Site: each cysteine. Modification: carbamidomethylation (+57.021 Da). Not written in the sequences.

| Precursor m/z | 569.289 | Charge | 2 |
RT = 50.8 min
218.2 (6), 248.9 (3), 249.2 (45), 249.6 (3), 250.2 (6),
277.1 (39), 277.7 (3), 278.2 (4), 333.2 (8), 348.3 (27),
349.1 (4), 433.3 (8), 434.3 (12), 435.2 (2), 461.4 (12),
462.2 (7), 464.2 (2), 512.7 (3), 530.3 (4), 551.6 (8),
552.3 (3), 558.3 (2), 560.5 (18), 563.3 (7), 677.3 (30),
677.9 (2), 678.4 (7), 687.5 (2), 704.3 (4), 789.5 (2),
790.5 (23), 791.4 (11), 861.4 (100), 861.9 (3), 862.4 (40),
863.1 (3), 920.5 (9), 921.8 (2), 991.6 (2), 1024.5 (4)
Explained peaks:
861.4 y8
249.2 a2
277.1 b2
677.3 y6
348.3 b3
790.5 y7
560.5 precursor-H2O²⁺
461.4 b4
434.3 y4
791.4 y7+i
920.5 b8
433.3 a4
333.2 y3
563.3 y5
218.2 y2
1024.5 y9
704.3 b6
512.7 y9²⁺
991.6 b9
435.2 y4+i
558.3 b5-NH3
687.5 b6-NH3
Ranking: {"LYALNETDAK": "high, 99%"}
Share of listed intensity explained: 78%
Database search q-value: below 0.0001
Protein: Eukaryotic translation initiation factor 3 subunit D (AB1Y20_009702, A0AB34K1L3)
Protein's organism: Prymnesium parvum
Observed mass: 1136.563 Da

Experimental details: Biological source: Prymnesium parvum. Sample conditions: strain: 12B1; material: lyophilized cell pellet; extract: tryptic peptides (urea/SDS lysate). Protein cleavage by trypsin. The spectra come from Orbitrap Fusion, and fragmentation was by CID. Expect fragment mass errors of up to 0.5 m/z.